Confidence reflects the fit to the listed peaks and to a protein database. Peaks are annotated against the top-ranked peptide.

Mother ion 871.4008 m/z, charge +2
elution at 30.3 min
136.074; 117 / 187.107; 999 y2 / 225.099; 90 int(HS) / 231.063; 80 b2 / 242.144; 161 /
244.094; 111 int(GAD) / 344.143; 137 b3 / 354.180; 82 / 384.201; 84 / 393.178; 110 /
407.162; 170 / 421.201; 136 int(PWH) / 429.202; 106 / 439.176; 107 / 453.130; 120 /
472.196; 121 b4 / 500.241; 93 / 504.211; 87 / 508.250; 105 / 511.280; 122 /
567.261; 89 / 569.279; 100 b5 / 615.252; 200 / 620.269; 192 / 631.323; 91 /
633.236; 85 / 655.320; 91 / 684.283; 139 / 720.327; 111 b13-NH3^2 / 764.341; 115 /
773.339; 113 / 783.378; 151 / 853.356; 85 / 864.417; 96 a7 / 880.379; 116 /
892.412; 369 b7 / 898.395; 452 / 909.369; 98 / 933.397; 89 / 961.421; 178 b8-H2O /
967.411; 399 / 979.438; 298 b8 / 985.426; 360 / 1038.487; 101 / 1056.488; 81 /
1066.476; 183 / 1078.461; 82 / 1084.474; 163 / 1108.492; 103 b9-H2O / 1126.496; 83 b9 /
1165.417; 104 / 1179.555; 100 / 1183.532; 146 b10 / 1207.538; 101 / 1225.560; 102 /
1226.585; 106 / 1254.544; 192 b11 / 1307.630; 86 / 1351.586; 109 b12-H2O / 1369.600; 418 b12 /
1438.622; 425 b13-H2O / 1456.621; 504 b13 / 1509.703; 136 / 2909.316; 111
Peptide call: DDLQPWHSFGADSVPA, probability 99%
Mods: none | Formula: C78H108N20O26 | Share of listed intensity explained: 45% | From protein: Amyloid-beta precursor protein (APP, P05067) | Residues: 616-631 | Organism: Homo sapiens | Measured neutral mass: 1740.787 Da | Order not fixed by the main ion series: W6-H7, P15-A16

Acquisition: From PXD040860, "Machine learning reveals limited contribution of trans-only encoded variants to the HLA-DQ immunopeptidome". This one is from Homo sapiens. The sample: run type: fraction series; strain: IHW09075; material: HLA-homozygous B lymphoblastoid cells; medium: RPMI with 15% fetal bovine serum and sodium pyruvate; extract: HLA-DQ-bound peptides (SPVL3 antibody affinity eluate); fraction: RP-HPLC fraction 22. Enzyme: none (no digestion step). Run on TripleTOF 5600.